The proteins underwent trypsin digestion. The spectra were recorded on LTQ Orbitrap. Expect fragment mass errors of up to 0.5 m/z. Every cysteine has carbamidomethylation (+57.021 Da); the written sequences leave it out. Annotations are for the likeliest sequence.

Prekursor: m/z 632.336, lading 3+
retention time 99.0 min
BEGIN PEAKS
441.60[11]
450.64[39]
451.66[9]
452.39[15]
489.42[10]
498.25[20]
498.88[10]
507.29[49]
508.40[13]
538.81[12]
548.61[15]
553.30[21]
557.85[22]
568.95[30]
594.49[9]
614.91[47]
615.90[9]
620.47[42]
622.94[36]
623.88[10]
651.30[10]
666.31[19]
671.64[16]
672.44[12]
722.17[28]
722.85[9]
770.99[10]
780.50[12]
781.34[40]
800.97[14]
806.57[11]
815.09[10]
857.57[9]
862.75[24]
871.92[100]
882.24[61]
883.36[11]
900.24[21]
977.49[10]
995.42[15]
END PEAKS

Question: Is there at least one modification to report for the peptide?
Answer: Yes; a heavy SILAC label on K17.

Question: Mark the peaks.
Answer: y8^2 or b8-18^2 441.60 | b8^2 450.64 | y9^2 or b9-18^2 498.25 | b9^2 507.29 | y5 553.30 | b10^2 557.85 | b11^2 614.91 | y6 666.31 | b12^2 671.64 | b13^2 722.17 | b14-18^2 770.99 | y7 781.34 | b16^2 871.92 | y8 882.24 | y8 isotope 883.36 | b8 900.24 | y9 995.42

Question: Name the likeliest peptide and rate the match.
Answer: TAHSFEQVLTDITDAIK[+6.0201]
Confidence in the match: 99%

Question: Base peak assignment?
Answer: You are looking at b16^2 at m/z 871.92, which corresponds to the first 16 residues (TAHSFEQVLTDITDAI), charge 2+.

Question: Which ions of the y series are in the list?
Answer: y5, y6, y7, y8 and y9.

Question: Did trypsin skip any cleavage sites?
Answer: The peptide contains none.

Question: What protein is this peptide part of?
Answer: Serine/threonine-protein kinase DCLK1 (Dclk1, Q9JLM8), residues 209 to 225.